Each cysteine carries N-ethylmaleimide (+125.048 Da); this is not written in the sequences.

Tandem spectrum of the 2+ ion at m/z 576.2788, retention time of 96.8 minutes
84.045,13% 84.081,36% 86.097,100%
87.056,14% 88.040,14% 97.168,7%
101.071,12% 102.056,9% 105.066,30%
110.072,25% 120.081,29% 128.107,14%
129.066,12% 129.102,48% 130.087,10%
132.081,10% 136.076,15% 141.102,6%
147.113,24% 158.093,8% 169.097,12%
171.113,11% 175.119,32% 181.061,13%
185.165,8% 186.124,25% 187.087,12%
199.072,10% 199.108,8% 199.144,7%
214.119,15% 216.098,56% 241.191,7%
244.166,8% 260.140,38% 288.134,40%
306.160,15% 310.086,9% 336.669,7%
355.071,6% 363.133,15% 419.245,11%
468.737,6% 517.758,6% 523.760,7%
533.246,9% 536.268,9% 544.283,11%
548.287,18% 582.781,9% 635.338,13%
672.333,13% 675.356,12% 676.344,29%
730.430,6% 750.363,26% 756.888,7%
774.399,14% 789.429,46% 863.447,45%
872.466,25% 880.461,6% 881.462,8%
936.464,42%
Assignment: SQM(+15.99)LQELMR
Assignment confidence: 99%
Modifications: oxidation on M3; Chemical formula: C46H82N14O16S2; Theoretical neutral mass: 1150.5475 Da; Intensity explained: 40%; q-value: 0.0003; Measured neutral mass: 1150.543 Da; Order not shown by the fragments: S1-Q2
Peaks accounted for: {"86.097": "Imm-L/I", "216.098": "b2", "789.429": "y6", "936.464": "y7", "175.119": "y1", "676.344": "y5", "872.466": "y7-CH4SO", "548.287": "y4", "363.133": "b3", "306.160": "y2", "84.045": "Imm-E-H2O", "101.071": "Imm-Q", "419.245": "y3", "544.283": "precursor-CH4SO^2+", "199.072": "b2-NH3", "102.056": "Imm-E", "158.093": "y1-NH3", "523.760": "y8-H2O^2+", "468.737": "y7^2+"}
Probable second peptide in the scan: TWIDVSGSSAK [z=2] - y1 147.113, b2 288.134, y6 536.268, y7 635.338, y8 750.363, y9 863.447

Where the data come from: The origin of the sample is Drosophila melanogaster. The sample: strain: S2R+; material: cells; genotype: control knockdown (lacZ dsRNA). Protein digestion was performed with trypsin. Fragmentation by HCD; spectra measured on Q Exactive Plus.